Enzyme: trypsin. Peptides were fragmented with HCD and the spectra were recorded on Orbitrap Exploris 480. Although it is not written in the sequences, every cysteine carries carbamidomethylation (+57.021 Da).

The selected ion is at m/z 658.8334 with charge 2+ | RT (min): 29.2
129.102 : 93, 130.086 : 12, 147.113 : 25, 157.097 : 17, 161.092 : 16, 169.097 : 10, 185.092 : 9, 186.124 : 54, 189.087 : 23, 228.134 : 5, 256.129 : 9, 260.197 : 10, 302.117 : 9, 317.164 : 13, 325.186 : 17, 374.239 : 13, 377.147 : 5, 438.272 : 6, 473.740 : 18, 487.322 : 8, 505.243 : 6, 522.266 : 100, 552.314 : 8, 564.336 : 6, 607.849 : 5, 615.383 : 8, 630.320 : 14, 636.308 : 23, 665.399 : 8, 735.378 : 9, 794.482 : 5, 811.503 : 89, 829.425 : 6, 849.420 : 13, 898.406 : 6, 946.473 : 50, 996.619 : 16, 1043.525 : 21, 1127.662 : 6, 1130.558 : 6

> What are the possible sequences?
VSSPPNVGGGFGNK (confidence 99%)

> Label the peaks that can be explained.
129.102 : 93 y1-H2O, 130.086 : 12 y1-NH3, 147.113 : 25 y1, 157.097 : 17 ?, 161.092 : 16 ?, 169.097 : 10 b2-H2O, 185.092 : 9 ?, 186.124 : 54 ?, 189.087 : 23 ?, 228.134 : 5 ?, 256.129 : 9 b3-H2O, 260.197 : 10 ?, 302.117 : 9 ?, 317.164 : 13 ?, 325.186 : 17 ?, 374.239 : 13 ?, 377.147 : 5 ?, 438.272 : 6 ?, 473.740 : 18 y10 2+, 487.322 : 8 ?, 505.243 : 6 y5-NH3, 522.266 : 100 y5, 552.314 : 8 ?, 564.336 : 6 ?, 607.849 : 5 ?, 615.383 : 8 ?, 630.320 : 14 ?, 636.308 : 23 y7, 665.399 : 8 ?, 735.378 : 9 y8, 794.482 : 5 ?, 811.503 : 89 ?, 829.425 : 6 ?, 849.420 : 13 y9, 898.406 : 6 ?, 946.473 : 50 y10, 996.619 : 16 ?, 1043.525 : 21 y11, 1127.662 : 6 ?, 1130.558 : 6 y12
Probably mixed in: TSMGKPVQINLK [z=2] - b2 = 189.087 | y2 = 260.197 | y3 = 374.239 | b4 = 377.147 | y4 = 487.322 | y5 = 615.383 | y7 = 811.503 | b8 = 829.425 | y9 = 996.619 | y10 = 1127.662